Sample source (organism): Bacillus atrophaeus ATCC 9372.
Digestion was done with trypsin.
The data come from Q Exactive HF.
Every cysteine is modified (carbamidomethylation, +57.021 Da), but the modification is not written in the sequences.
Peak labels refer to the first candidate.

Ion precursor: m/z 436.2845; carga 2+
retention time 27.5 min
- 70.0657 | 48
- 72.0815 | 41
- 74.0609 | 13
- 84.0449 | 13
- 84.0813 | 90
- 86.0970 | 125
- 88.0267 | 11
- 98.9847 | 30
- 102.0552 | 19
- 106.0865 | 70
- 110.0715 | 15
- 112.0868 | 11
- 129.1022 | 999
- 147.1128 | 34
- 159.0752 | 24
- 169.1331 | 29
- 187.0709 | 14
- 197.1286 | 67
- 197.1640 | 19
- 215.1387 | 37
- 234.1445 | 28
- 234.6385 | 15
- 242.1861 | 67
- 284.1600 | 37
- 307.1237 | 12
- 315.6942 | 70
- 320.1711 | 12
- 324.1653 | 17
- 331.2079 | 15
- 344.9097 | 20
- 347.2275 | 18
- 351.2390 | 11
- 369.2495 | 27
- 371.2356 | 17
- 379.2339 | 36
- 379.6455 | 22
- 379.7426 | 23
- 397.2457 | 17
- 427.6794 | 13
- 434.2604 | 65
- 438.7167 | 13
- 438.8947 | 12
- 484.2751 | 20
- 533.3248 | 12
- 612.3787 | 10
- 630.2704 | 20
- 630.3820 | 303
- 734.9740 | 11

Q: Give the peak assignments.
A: {"y1-H2O": 129.1022, "y6": 630.3820, "imm L/I": 86.0970, "imm K-NH3": 84.0813, "y6(2+)": 315.6942, "b2": 242.1861, "y4": 434.2604, "imm P": 70.0657, "imm V": 72.0815, "internal PVS": 284.1600, "y1": 147.1128, "y2": 234.1445, "y7(2+)": 379.7426, "internal PVSLS": 484.2751, "y3": 347.2275, "internal PVSL": 397.2457, "y5": 533.3248}

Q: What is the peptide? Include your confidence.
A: IKPVSLSK
Assignment confidence: very high

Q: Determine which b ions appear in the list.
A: b2.

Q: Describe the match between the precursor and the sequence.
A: Referenced to the computed m/z of 436.2842, the error is +0.7 ppm.